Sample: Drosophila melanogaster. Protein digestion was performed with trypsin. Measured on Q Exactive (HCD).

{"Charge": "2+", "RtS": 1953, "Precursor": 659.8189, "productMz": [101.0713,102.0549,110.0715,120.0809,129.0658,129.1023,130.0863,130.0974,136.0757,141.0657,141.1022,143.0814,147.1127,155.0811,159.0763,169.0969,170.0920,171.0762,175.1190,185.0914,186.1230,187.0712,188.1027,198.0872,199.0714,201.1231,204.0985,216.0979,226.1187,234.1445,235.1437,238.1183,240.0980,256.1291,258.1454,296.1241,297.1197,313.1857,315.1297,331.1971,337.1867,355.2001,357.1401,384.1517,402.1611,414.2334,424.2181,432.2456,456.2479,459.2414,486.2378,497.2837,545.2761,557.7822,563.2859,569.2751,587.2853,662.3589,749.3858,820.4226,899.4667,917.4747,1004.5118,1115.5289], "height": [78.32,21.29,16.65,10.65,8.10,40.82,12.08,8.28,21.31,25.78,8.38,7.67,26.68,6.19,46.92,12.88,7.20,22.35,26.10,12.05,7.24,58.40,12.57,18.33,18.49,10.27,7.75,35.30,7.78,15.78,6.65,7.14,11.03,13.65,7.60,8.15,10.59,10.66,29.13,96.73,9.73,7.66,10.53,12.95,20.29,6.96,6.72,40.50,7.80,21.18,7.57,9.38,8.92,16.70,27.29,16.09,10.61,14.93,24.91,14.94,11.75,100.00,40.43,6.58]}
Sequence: GEQSPASVMTPSK
ID confidence: near certain, 99%
Other candidates: none
PTMs: none
Chemical formula: C54H91N15O21S
Calculated monoisotopic mass: 1317.6235 Da
Error: -0.2 ppm
Bonds covered: 11 of 12
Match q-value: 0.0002
Protein match: FACT complex subunit spt16 (dre4, Q8IRG6)
Location: 411-423
Termini: one end was not made by the enzyme
Marked peaks: 101.0713 imm Q; 102.0549 imm E; 129.1023 y1-H2O; 130.0863 y1-NH3; 141.1022 int PA-CO; 147.1127 y1; 159.0763 a2; 169.0969 int PA; 185.0914 int SP; 187.0712 b2; 188.1027 int QS-CO; 198.0872 int QS-H2O; 216.0979 int QS; 234.1445 y2; 238.1183 int SPA-H2O; 256.1291 int SPA; 258.1454 int ASV; 297.1197 b3-H2O; 313.1857 y3-H2O; 315.1297 b3; 331.1971 y3; 355.2001 int PASV; 384.1517 b4-H2O; 402.1611 b4; 414.2334 y4-H2O; 432.2456 y4; 459.2414 y9++; 486.2378 int PASVM; 545.2761 y5-H2O; 557.7822 y11-H2O++; 563.2859 y5; 587.2853 int PASVMT; 662.3589 y6; 749.3858 y7; 820.4226 y8; 899.4667 y9-H2O; 917.4747 y9; 1004.5118 y10